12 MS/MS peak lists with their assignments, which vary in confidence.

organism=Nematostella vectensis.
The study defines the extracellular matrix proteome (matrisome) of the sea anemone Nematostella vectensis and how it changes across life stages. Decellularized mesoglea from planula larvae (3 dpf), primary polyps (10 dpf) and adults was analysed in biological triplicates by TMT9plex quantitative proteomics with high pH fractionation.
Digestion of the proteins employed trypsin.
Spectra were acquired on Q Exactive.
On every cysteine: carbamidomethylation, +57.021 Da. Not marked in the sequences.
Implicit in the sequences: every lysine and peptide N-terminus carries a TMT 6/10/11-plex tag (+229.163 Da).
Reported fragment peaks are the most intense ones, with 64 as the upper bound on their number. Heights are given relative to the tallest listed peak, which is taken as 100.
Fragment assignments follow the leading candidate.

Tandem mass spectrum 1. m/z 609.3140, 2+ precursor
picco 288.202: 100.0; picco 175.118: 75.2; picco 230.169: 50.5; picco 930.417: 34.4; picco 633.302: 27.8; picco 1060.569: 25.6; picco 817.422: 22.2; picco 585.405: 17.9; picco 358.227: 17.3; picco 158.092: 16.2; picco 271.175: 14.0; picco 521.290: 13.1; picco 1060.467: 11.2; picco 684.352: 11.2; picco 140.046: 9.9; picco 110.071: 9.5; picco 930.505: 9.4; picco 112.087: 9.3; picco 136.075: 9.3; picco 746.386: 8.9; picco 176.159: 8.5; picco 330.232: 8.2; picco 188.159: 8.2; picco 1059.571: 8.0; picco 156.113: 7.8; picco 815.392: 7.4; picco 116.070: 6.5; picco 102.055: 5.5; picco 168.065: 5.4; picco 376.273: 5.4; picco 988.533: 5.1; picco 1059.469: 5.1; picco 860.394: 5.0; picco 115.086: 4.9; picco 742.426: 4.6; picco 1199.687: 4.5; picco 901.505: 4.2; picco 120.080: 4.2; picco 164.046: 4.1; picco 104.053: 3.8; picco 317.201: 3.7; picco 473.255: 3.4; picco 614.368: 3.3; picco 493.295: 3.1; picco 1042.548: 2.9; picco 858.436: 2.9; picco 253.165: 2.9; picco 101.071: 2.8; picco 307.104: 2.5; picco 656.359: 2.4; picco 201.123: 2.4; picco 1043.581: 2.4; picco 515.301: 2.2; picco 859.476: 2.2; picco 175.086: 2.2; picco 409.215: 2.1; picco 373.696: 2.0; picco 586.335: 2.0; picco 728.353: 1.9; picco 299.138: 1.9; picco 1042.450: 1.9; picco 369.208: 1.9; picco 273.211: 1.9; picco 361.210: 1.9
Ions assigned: {"175.118": "y1 +R", "288.202": "y2 +L", "860.394": "y6", "358.227": "b1 +Q", "521.290": "b2 +Y", "684.352": "b3 +Y", "815.392": "b4 +M", "930.417": "b5 +D", "158.092": "y1-NH3", "271.175": "y2-NH3", "330.232": "a1", "493.295": "a2", "656.359": "a3", "101.071": "imm. Q", "104.053": "imm. M", "112.087": "imm. R-NH3", "136.075": "imm. Y", "230.169": "whole tag"}
Match: QYYMDLR (85%)
Mods: only the fixed ones; Formula: C52[13C]4H85N12[15N]O15S; Precursor mass error: +1.7 ppm

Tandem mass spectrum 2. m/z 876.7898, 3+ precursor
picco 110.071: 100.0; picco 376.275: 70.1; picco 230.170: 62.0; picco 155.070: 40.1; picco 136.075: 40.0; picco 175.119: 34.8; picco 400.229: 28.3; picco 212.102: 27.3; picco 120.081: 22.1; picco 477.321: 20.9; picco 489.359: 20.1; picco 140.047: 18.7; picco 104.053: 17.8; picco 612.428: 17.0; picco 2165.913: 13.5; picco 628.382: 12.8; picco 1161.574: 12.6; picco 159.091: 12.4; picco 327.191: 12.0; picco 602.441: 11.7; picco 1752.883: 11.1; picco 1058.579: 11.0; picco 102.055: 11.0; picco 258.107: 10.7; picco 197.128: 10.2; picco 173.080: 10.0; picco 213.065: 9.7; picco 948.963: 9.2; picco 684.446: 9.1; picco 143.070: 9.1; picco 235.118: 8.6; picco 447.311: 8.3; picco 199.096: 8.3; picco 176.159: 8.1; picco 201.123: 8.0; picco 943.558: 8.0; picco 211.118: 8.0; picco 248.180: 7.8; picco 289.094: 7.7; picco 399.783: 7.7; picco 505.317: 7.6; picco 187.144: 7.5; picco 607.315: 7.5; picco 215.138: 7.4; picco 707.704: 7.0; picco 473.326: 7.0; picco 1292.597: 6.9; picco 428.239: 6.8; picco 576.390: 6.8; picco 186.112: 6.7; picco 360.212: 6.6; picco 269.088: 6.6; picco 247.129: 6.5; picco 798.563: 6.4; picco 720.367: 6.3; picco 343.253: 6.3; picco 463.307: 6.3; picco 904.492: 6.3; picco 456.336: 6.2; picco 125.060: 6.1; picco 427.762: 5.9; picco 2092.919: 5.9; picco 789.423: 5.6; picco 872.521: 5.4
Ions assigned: nothing assigned
Match: unidentified

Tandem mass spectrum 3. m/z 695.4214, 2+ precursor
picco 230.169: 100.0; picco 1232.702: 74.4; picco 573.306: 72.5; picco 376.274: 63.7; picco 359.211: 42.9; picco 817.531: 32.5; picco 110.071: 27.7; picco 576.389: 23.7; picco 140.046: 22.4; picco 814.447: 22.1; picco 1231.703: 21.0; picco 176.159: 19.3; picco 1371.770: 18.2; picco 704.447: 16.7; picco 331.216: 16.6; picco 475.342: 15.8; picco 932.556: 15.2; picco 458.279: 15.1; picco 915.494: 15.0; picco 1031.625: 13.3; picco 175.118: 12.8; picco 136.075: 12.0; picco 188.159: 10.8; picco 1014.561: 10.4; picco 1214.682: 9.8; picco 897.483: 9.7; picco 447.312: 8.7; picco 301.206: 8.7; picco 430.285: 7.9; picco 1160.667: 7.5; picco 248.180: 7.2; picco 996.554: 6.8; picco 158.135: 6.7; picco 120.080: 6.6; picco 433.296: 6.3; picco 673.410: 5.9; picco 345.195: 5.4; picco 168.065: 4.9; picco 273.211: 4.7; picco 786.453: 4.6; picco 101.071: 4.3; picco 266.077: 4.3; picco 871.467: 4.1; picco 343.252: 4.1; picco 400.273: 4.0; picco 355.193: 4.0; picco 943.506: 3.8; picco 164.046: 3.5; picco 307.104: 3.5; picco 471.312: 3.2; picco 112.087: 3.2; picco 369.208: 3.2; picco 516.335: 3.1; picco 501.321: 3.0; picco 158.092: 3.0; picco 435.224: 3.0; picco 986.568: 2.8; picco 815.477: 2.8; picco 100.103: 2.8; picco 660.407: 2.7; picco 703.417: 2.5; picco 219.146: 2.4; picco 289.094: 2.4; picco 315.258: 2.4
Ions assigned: {"376.274": "y1 +K", "475.342": "y2 +V", "576.389": "y3 +T", "704.447": "y4 +Q", "817.531": "y5 +I", "932.556": "y6 +D", "1031.625": "y7 +V", "359.211": "b1 +E", "458.279": "b2 +V", "573.306": "b3 +D", "814.447": "b5 +IQ", "915.494": "b6 +T", "1014.561": "b7 +V", "897.483": "b6-H2O", "996.554": "b7-H2O", "331.216": "a1", "430.285": "a2", "786.453": "a5", "986.568": "a7", "101.071": "imm. Q", "230.169": "whole tag"}
Match: EVDIQTVK (99%)
Mods: only the fixed ones; Formula: C56[13C]8H110N12[15N]2O19; Precursor mass error: +0.1 ppm

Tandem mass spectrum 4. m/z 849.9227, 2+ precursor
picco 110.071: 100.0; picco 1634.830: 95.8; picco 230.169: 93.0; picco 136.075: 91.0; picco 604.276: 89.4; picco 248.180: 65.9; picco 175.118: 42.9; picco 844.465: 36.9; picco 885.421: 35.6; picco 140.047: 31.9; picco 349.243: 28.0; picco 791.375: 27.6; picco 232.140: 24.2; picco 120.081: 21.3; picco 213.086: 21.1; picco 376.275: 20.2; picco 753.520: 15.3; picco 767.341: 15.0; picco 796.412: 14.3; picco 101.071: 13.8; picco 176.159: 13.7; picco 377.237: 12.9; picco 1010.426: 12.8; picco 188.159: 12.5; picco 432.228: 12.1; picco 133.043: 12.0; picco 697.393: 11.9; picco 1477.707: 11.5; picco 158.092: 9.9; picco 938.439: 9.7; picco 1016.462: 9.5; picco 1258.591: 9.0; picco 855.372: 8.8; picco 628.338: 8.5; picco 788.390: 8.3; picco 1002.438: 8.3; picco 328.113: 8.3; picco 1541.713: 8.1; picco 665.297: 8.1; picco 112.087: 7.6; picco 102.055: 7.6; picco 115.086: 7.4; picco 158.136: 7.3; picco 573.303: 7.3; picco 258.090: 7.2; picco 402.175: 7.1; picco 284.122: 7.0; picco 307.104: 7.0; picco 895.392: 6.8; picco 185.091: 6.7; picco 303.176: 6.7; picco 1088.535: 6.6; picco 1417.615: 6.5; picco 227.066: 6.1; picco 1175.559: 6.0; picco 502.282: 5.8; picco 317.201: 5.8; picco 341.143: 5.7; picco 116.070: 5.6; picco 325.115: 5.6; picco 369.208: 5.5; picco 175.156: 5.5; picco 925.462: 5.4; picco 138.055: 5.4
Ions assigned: {"175.118": "y1 +R", "303.176": "y2 +Q", "697.393": "y6", "844.465": "y7 +F", "1088.535": "y9 +ED", "1175.559": "y10 +S", "377.237": "b1 +F", "855.372": "b5", "1002.438": "b6 +F", "158.092": "y1-NH3", "791.375": "b5-CH4SO", "938.439": "b6-CH4SO", "349.243": "a1", "101.071": "imm. Q", "102.055": "imm. E", "112.087": "imm. R-NH3", "120.081": "imm. F", "230.169": "whole tag"}
Match: FM(ox)SEDFPPISQR (85%)
Mods: oxidation on M2; Formula: C73[13C]4H116N17[15N]O23S; Precursor mass error: +1.3 ppm

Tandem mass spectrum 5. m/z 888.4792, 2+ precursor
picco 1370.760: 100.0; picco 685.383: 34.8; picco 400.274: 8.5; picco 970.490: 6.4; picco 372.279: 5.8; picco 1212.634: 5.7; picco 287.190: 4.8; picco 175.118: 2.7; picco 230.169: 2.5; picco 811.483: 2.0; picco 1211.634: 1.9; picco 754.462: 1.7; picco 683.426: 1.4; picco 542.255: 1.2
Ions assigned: nothing assigned
Match: not identified

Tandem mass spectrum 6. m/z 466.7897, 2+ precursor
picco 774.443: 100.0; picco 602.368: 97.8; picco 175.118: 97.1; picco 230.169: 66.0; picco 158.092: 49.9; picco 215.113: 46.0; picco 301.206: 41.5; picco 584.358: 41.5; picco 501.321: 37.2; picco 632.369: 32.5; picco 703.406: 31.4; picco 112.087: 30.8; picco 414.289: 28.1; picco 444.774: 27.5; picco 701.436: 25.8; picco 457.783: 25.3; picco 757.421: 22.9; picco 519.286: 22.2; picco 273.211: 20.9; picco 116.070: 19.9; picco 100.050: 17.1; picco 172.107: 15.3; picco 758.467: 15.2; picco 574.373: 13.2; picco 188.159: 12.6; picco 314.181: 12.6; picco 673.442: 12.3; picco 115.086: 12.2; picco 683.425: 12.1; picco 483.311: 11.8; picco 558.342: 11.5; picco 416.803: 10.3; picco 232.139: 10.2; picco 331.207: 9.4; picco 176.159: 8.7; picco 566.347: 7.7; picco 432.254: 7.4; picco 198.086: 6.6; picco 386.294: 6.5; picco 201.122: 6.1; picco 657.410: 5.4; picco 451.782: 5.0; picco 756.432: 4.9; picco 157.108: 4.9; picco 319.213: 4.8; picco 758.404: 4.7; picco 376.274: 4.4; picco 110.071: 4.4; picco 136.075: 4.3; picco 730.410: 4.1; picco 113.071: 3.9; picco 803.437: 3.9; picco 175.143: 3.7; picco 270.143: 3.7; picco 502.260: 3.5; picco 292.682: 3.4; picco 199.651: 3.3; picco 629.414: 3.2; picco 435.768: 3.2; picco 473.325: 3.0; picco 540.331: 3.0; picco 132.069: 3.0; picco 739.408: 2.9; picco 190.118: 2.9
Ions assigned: {"175.118": "y1 +R", "232.139": "y2 +G", "432.254": "y4 +SI", "519.286": "y5 +S", "632.369": "y6 +I", "301.206": "b1 +A", "414.289": "b2 +I", "501.321": "b3 +S", "701.436": "b5 +SI", "157.108": "y1-H2O", "158.092": "y1-NH3", "215.113": "y2-NH3", "502.260": "y5-NH3", "483.311": "b3-H2O", "683.425": "b5-H2O", "273.211": "a1", "386.294": "a2", "473.325": "a3", "673.442": "a5", "457.783": "precursor-H2O 2+", "201.122": "internal IS", "112.087": "imm. R-NH3", "230.169": "whole tag"}
Match: AISSIGR (60%)

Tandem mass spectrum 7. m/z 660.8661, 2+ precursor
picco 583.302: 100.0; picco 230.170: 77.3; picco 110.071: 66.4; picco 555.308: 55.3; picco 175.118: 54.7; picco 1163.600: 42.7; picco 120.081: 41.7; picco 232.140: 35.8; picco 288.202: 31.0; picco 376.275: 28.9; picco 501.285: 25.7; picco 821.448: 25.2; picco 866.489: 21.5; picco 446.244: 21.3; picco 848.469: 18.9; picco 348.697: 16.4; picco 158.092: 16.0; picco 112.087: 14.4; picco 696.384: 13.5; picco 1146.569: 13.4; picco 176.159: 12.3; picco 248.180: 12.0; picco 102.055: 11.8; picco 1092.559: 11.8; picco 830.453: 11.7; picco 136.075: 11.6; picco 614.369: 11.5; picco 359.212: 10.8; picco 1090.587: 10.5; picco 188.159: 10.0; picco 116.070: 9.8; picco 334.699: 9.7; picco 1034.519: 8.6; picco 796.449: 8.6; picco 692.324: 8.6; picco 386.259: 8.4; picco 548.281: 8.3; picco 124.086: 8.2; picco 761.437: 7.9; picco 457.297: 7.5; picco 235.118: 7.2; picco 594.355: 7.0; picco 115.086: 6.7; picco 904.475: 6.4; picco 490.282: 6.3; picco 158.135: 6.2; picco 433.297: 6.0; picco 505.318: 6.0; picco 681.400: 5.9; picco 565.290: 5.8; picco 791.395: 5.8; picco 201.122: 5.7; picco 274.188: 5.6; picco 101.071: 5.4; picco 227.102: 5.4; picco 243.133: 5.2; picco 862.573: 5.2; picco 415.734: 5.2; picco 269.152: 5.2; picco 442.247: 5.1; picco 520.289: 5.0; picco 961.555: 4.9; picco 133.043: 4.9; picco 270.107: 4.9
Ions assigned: nothing assigned
Match: no reliable match

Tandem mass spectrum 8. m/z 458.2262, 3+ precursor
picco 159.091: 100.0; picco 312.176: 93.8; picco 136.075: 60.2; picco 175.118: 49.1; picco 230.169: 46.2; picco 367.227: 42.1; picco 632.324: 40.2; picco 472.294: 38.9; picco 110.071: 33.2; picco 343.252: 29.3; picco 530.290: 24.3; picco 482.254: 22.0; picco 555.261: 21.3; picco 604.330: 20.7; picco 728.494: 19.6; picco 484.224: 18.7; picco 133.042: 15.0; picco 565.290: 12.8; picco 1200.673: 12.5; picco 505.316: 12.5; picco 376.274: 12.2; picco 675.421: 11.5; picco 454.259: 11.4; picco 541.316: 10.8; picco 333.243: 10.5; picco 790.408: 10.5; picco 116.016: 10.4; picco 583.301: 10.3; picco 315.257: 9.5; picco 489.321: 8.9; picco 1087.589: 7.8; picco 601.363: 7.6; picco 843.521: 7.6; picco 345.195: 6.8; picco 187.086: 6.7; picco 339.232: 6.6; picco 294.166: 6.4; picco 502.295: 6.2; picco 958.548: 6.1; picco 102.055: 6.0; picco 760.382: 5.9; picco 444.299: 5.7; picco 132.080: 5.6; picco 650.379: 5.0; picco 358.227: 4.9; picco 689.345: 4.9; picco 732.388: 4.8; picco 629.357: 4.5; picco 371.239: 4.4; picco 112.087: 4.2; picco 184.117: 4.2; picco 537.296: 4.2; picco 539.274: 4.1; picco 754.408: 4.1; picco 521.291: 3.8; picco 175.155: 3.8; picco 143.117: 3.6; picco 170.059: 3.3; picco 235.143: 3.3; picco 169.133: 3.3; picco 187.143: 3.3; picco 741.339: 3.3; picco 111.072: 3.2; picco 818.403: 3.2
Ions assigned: {"175.118": "y1 +R", "312.176": "y2 +H", "484.224": "y4 +GD", "555.261": "y5 +A", "741.339": "y6 +W", "343.252": "b1 +I", "472.294": "b2 +E", "632.324": "b3 +C", "818.403": "b4 +W", "294.166": "y2-H2O", "315.257": "a1", "444.299": "a2", "604.330": "a3", "790.408": "a4", "102.055": "imm. E", "110.071": "imm. H", "112.087": "imm. R-NH3", "133.042": "imm. C(cam)", "159.091": "imm. W", "230.169": "whole tag"}
Match: IECWAGDHR (90%)
Mods: only the fixed ones; Formula: C56[13C]4H90N17[15N]O17S; Precursor mass error: +0.8 ppm

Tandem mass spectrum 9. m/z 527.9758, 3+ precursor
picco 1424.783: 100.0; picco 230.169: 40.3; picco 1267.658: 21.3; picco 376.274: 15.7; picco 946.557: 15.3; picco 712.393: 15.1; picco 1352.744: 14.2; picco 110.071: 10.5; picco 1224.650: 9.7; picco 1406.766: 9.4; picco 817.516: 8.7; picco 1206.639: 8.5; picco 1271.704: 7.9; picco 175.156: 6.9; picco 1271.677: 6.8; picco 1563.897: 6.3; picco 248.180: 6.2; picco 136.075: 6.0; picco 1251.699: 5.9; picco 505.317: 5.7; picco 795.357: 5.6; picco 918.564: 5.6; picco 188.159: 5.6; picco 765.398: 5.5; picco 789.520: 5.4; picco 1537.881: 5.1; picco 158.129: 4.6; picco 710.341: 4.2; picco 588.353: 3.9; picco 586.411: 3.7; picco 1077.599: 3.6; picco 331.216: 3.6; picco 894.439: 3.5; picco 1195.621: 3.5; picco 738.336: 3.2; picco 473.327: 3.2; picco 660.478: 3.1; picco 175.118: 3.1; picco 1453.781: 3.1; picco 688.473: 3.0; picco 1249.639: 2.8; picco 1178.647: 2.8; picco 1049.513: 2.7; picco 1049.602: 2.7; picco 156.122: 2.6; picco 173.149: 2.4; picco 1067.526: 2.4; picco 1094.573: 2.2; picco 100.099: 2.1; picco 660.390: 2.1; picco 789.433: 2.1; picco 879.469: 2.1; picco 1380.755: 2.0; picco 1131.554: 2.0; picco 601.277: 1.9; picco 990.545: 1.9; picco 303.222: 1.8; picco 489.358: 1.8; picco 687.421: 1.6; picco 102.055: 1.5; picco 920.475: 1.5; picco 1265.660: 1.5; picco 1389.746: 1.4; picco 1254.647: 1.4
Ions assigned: {"376.274": "y1 +K", "505.317": "y2 +E", "765.398": "y4 +EM", "894.439": "y5 +E", "1251.699": "y6 +K", "331.216": "b1 +T", "688.473": "b2 +K", "817.516": "b3 +E", "946.557": "b4 +E", "1077.599": "b5 +M", "1206.639": "b6 +E", "303.222": "a1", "660.478": "a2", "789.520": "a3", "918.564": "a4", "1049.602": "a5", "1178.647": "a6", "102.055": "imm. E", "230.169": "whole tag"}
Match: TKEEMEK (90%)
Mods: only the fixed ones; Formula: C60[13C]12H123N12[15N]3O21S; Precursor mass error: +0.2 ppm

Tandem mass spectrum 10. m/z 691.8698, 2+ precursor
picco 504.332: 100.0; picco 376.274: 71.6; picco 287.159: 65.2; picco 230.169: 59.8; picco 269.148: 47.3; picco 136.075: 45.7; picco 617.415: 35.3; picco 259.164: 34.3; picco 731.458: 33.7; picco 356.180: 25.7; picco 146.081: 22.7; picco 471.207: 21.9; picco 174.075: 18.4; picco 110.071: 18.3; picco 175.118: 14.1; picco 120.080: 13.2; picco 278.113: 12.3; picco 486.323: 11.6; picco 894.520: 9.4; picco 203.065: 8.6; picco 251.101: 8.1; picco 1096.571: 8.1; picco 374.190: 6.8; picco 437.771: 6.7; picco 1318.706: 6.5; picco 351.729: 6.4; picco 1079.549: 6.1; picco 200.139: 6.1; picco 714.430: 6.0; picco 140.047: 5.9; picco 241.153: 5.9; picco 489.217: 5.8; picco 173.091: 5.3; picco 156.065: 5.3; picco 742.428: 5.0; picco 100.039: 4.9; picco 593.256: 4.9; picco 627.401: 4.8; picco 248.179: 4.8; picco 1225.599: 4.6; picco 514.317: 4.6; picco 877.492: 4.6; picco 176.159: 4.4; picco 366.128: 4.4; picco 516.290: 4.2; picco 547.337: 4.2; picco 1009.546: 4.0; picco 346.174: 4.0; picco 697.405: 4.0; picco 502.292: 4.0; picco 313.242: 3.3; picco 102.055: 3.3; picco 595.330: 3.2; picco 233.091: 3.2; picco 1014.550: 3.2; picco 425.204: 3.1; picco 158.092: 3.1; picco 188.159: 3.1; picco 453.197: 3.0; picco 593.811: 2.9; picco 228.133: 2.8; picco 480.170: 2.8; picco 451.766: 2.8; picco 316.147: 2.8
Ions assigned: nothing assigned
Match: no reliable match

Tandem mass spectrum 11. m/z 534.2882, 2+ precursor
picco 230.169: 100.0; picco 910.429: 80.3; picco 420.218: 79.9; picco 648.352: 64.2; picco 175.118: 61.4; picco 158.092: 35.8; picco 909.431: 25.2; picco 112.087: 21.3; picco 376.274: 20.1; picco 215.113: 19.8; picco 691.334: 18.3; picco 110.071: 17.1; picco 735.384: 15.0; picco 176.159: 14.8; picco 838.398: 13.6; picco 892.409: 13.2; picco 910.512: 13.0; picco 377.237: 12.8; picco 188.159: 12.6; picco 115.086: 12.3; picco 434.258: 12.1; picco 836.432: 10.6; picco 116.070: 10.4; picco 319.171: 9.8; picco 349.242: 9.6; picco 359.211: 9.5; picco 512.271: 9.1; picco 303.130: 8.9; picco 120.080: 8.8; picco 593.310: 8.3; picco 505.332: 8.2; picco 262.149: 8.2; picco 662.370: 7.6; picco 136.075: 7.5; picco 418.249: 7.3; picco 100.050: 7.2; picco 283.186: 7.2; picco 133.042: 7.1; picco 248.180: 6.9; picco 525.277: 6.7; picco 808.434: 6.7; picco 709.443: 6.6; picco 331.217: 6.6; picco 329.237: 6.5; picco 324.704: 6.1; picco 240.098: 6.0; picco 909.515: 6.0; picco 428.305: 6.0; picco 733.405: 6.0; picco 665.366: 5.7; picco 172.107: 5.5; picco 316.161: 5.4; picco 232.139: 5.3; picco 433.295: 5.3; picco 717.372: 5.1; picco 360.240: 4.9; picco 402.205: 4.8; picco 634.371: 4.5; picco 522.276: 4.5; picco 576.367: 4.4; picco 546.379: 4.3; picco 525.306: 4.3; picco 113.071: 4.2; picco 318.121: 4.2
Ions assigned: {"175.118": "y1 +R", "232.139": "y2 +G", "420.218": "y4 +ST", "691.334": "y7 +GVD", "377.237": "b1 +F", "434.258": "b2 +G", "648.352": "b4 +VD", "735.384": "b5 +S", "836.432": "b6 +T", "158.092": "y1-NH3", "215.113": "y2-NH3", "316.161": "y3-NH3", "402.205": "y4-H2O", "717.372": "b5-H2O", "349.242": "a1", "505.332": "a3", "808.434": "a6", "525.277": "precursor-H2O 2+", "112.087": "imm. R-NH3", "120.080": "imm. F", "230.169": "whole tag"}
Match: FGVDSTGR (85%)
Mods: only the fixed ones; Formula: C43[13C]4H75N12[15N]O15; Precursor mass error: +0.8 ppm

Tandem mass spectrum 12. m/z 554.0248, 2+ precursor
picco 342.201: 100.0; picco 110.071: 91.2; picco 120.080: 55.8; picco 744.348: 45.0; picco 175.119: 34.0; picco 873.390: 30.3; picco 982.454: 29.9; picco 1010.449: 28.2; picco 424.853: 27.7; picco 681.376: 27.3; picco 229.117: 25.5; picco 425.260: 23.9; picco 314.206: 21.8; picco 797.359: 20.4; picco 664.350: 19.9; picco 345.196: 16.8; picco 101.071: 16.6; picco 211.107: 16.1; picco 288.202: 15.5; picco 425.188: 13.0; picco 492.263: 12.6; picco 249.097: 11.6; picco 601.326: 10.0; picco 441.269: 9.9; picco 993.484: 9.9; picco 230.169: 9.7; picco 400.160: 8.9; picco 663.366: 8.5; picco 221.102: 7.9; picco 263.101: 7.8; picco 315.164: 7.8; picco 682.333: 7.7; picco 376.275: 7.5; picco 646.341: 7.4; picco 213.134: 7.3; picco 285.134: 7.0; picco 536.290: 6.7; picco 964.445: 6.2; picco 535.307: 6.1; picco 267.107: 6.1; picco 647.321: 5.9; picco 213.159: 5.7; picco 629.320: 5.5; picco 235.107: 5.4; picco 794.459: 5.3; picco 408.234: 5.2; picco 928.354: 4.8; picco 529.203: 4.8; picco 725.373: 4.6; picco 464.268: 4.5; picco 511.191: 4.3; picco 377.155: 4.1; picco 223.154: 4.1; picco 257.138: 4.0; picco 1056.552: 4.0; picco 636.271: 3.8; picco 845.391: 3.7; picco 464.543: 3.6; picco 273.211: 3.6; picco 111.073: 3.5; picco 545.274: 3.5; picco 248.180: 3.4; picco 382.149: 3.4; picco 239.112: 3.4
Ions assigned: nothing assigned
Match: none found